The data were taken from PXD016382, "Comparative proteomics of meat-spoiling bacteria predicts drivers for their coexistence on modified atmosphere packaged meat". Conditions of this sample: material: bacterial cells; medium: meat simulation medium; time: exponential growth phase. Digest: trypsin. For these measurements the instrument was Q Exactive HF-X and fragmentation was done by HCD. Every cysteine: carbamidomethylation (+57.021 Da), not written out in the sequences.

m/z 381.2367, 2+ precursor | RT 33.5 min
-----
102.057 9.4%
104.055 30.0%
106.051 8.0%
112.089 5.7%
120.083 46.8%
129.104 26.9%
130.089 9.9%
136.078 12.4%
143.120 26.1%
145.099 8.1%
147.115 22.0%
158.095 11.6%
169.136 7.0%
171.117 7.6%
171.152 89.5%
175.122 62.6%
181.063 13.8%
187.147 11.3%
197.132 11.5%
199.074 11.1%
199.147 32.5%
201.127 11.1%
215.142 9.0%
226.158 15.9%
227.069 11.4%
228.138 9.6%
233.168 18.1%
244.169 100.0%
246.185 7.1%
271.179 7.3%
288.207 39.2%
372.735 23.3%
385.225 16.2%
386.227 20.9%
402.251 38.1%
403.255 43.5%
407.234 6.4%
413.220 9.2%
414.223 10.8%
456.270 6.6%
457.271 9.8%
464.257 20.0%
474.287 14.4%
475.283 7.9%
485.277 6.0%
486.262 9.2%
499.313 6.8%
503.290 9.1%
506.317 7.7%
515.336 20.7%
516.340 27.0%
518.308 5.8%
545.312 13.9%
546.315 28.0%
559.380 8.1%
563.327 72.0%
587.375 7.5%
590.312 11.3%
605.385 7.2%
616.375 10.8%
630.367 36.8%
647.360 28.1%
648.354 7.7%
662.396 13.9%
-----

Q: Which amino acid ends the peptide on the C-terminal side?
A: K, that is, lysine.

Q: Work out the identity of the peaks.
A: 129.104 is y1-H2O | 130.089 is y1-NH3 | 136.078 is Y immonium | 147.115 is y1 | 171.152 is a2 | 199.147 is b2 | 226.158 is y2-H2O | 244.169 is y2 | 407.234 is y3 | 464.257 is y4 | 518.308 is b5 | 563.327 is y5 | 662.396 is y6

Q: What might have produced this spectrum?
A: VVVGYPK
Match confidence: confident, 99%